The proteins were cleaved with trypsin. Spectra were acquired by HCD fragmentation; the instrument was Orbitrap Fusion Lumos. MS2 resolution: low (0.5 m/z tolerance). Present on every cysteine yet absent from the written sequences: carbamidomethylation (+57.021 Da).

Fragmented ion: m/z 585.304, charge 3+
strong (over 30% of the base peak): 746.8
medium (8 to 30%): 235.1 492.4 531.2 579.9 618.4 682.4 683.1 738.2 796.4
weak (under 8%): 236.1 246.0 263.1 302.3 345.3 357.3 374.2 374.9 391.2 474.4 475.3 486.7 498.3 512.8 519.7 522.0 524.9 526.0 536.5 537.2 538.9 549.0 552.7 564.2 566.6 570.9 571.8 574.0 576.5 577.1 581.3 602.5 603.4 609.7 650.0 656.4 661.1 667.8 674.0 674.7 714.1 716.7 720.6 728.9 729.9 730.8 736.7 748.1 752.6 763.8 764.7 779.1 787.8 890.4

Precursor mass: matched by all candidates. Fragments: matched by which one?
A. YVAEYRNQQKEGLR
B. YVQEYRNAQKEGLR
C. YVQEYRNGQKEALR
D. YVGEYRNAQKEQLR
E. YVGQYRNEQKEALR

Candidate B, YVQEYRNAQKEGLR. Matched ions (b and y): 11 for A, 13 for B, 7 for C, 4 for D and 3 for E.

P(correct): 0.99
Peak labels: y12^2 = 746.8, a2 = 235.1, y13^2 = 796.4, y11^2 = 682.4, y13^3 = 531.2, b2 = 263.1, y4 = 474.4, y5 = 602.5, y3 = 345.3, y9^2 = 536.5, b3-NH3 = 374.2, y4 M+1 = 475.3